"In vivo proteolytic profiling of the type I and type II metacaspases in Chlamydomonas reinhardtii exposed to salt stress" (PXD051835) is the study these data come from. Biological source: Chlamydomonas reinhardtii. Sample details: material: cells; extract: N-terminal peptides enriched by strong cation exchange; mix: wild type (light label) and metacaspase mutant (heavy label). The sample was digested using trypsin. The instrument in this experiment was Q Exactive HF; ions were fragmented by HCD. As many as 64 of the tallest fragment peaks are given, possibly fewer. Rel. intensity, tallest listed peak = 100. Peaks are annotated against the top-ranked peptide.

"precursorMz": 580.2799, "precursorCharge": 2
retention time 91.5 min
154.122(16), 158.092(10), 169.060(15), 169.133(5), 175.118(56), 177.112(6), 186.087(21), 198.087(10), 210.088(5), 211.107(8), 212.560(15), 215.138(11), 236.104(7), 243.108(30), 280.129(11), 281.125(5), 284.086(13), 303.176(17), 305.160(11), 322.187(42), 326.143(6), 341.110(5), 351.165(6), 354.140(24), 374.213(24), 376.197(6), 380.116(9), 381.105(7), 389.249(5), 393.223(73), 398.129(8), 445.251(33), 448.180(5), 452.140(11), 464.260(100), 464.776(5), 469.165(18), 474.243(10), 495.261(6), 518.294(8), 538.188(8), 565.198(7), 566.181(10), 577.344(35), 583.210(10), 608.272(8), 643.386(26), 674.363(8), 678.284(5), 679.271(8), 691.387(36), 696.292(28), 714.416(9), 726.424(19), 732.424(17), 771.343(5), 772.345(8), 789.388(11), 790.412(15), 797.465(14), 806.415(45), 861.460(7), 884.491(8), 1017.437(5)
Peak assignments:
y1: 175.118
y2: 322.187
y3: 393.223
y4: 464.260
y5: 577.344
y6: 691.387
y7: 806.415
b2: 169.060
b4: 354.140
b5: 469.165
b6: 583.210
b7: 696.292
y1-NH3: 158.092
y2-NH3: 305.160
y3-NH3: 376.197
y6-NH3: 674.363
y7-NH3: 789.388
b5-NH3: 452.140
b6-H2O: 565.198
b6-NH3: 566.181
b7-H2O: 678.284
b7-NH3: 679.271
a3: 198.087
a4: 326.143
int. GQ: 186.087
int. GGQ: 243.108
Interpretation: (-17.03)-QGGQDNLAAFR
Confidence in the match: almost certain, 99%
Molecular formula: C49H74N16O17 | Intensity explained: 61% | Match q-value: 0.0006 | Order taken from the database: Q1-G2, G3-Q4